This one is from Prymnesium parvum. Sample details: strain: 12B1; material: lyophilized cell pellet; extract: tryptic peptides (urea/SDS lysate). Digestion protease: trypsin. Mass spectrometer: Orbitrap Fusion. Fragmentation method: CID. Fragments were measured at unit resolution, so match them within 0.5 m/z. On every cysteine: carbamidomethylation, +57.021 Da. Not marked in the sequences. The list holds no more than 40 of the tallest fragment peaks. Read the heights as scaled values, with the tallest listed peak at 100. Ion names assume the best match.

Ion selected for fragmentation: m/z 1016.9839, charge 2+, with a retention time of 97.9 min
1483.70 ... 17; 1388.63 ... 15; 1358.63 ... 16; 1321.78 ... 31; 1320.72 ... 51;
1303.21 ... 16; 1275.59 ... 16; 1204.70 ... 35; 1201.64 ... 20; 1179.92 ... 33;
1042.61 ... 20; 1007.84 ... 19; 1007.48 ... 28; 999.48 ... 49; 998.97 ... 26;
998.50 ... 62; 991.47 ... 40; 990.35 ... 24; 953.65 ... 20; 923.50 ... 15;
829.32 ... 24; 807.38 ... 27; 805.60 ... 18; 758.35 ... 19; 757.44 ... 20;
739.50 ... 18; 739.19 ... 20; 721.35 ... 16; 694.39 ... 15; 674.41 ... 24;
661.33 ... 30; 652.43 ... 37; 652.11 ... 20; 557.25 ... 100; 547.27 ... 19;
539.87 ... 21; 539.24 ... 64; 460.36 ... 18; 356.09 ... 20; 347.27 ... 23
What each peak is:
347.27	y3
805.60	y8
807.38	y15++
829.32	b8
991.47	y9
1007.84	precursor-H2O++
1042.61	b10
1204.70	y11
1275.59	y12
1388.63	y13
Candidates, best first: {"GCSDPQLANVWSLNGSLSK": "90%"}
Elemental formula: C86H137N25O30S; Theoretical neutral mass: 2031.9684 Da; Precursor error: -7.4 ppm; Share of listed intensity explained: 22%; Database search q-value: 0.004; Protein match: Uncharacterized protein (AB1Y20_000745, A0AB34K9J8); Organism: Prymnesium parvum; Neutral mass: 2031.953 Da